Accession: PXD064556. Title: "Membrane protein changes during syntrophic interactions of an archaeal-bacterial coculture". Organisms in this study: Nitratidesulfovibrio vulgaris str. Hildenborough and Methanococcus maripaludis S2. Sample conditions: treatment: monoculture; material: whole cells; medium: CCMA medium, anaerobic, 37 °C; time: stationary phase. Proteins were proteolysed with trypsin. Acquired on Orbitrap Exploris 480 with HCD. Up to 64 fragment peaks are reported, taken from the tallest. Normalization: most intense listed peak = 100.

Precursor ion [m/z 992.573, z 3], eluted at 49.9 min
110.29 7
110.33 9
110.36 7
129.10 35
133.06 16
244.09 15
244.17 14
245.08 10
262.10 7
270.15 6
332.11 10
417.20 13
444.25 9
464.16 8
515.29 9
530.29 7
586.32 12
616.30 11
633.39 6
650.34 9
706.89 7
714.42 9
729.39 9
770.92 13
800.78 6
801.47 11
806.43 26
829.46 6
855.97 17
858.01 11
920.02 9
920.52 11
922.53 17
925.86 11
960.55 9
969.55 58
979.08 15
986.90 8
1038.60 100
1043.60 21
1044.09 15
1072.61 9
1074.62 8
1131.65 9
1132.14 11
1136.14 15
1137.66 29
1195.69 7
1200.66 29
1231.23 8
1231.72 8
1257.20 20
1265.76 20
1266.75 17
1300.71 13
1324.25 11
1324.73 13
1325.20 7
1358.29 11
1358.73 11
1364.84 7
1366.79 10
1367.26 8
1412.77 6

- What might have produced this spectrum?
  SLKDAAKDLEEVLQAVKVPLVIGGSGNPK (99%)

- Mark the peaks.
  244.17,y2
616.30,y7
729.39,y8
1038.60,y11
1137.66,y12
1265.76,y13
633.39,y13(2+)
1364.84,y14
1131.65,y22(2+)
1195.69,y23(2+)
1324.25,y26(2+)
925.86,y27(3+)
444.25,b4
515.29,b5
586.32,b6
714.42,b7
829.46,b8
650.34,b12(2+)
1412.77,b13
706.89,b13(2+)
770.92,b14(2+)
806.43,b15(2+)
855.97,b16(2+)
920.02,b17(2+)
969.55,b18(2+)
1074.62,b20(2+)
129.10,y1-H2O
960.55,b18-H2O(2+)
986.90,p-NH3(3+)
920.52,b17(2+) isotope